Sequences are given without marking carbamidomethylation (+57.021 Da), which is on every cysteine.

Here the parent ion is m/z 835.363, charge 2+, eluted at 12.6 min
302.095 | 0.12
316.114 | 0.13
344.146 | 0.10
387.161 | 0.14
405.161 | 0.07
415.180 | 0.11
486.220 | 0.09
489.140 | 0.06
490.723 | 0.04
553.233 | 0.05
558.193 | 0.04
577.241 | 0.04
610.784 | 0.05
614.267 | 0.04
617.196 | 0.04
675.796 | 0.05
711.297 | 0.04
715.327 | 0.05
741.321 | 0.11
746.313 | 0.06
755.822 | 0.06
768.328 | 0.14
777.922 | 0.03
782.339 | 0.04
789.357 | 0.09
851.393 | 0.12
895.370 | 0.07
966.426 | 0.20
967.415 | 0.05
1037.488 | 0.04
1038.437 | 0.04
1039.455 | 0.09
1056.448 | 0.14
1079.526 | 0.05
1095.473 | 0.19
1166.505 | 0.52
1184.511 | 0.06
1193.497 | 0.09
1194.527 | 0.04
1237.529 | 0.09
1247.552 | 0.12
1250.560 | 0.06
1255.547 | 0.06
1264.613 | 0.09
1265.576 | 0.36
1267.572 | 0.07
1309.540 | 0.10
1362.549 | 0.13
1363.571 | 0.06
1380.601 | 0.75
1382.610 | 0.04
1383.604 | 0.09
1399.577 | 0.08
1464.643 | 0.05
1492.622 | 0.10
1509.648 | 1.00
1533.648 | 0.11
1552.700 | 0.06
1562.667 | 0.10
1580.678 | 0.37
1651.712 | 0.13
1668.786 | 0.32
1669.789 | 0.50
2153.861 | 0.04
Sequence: ADDIAQTHADQVDEAA
Match confidence: 0.99
Modifications: none | Molecular formula: C67H104N20O30 | Explained intensity: 55% | Cleavages seen: 11 of 15 | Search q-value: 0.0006 | Organism: Caulobacter vibrioides
Peaks accounted for: {"b3+": 302.095, "int(DEA)": 316.114, "int(DDI)": 344.146, "y4+": 405.161, "b4+": 415.180, "b5+": 486.220, "b6+": 614.267, "b7+": 715.327, "b14-H2O++": 746.313, "b15-NH3++": 782.339, "b10+": 1038.437, "y10+": 1056.448, "b11+": 1166.505, "y11+": 1184.511, "y12-H2O+": 1237.529, "b12-H2O+": 1247.552, "y12+": 1255.547, "b12+": 1265.576, "b13-NH3+": 1363.571, "b13+": 1380.601, "b14-NH3+": 1492.622, "b14+": 1509.648, "b15-H2O+": 1562.667, "b15+": 1580.678}

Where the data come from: The proteins had been digested by trypsin. Data acquired on timsTOF Pro.